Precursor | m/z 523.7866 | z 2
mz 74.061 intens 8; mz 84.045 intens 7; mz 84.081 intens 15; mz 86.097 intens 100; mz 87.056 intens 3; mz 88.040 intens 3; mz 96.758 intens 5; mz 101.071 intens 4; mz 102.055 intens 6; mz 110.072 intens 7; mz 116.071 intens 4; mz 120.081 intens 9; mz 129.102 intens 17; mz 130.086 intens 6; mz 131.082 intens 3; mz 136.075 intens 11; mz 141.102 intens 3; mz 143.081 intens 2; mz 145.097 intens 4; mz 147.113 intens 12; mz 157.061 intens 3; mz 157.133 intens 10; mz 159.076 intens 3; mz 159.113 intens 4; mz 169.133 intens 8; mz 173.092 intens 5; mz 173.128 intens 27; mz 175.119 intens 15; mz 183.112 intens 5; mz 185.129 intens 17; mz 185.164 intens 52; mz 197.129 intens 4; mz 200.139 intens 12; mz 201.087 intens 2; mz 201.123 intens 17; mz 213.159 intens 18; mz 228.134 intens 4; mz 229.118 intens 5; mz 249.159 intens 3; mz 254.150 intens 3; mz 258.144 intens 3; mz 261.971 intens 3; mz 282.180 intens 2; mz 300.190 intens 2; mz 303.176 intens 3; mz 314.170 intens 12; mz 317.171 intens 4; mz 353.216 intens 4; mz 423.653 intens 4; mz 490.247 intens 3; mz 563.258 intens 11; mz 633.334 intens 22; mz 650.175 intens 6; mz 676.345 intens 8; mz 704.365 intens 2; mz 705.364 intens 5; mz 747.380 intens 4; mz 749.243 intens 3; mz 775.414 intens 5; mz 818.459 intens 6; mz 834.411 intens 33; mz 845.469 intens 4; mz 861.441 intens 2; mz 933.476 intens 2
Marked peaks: 84.045 = Imm-E-18, 86.097 = Imm-L/I, 102.055 = Imm-E, 131.082 = int. SA-28, 157.133 = int. AI-28, 159.076 = int. SA, 175.119 = y1, 185.129 = int. AI, 185.164 = a2, 201.123 = int. VE-28, 213.159 = b2, 229.118 = int. VE, 258.144 = int. VSA, 282.180 = b3-18, 300.190 = b3, 353.216 = b4-18, 563.258 = y4, 676.345 = y5, 747.380 = y6, 834.411 = y7, 933.476 = y8
Best candidate: LVSAIC(+57.02)VER
Posterior probability: 0.99
Not ruled out: none in contention
Mods: carbamidomethylation on C6 | Formula: C44H79N13O14S | Precursor error: -0.4 ppm | Backbone bonds with an ion: 6 of 8 | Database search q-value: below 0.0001 | Measured neutral mass: 1045.559 Da | Order taken from the database: C6-E8

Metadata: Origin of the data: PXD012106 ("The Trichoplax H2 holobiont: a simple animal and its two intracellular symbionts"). Taxonomy: Trichoplax sp. H2. Experimental condition: material: whole animals. The peptides result from digestion with trypsin. MS instrument: Q Exactive | fragmentation: HCD.